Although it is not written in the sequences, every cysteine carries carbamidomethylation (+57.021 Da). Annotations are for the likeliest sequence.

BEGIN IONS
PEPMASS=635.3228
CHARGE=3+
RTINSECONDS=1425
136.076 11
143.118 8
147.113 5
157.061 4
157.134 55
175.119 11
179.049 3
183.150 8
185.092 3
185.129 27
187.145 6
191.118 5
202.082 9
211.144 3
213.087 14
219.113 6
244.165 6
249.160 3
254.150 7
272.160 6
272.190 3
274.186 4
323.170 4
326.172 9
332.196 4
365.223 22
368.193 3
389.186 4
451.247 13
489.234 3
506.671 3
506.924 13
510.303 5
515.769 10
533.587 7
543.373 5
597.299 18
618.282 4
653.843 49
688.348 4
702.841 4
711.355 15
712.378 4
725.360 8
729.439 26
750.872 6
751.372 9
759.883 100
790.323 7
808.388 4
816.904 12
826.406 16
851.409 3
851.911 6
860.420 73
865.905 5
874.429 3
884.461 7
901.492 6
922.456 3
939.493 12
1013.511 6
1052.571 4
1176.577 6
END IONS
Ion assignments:
136.076	imm. Y
157.134	a2
175.119	y1
185.092	internal-PD-CO
185.129	b2
202.082	internal-SN
213.087	internal-PD
244.165	a3
254.150	b3-H2O
272.160	b3
272.190	y4++
274.186	y2
326.172	internal-PDL
365.223	y6++
368.193	b4-H2O
451.247	y8++
489.234	internal-PDLY
515.769	y9++
543.373	y4
597.299	y10++
618.282	internal-PDLYE
653.843	y11++
702.841	y12-NH3++
729.439	y6
750.872	y13-H2O++
751.372	y13-NH3++
759.883	y13++
808.388	y14-NH3++
816.904	y14++
851.409	y15-H2O++
851.911	y15-NH3++
860.420	y15++
874.429	b8
884.461	y8-NH3
901.492	y8
1013.511	y9-NH3
1176.577	y10-NH3
Sequence: ALSNPDLYEGDGELRVR (confidence 0.99)
Modifications: none | Elemental formula: C81H130N24O29 | Share of listed intensity explained: 77% | Bond coverage: 11 of 16 | Measured neutral mass: 1902.947 Da

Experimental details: The protein sample was treated with trypsin for digestion. MS2 spectra: HCD, acquired on Q Exactive.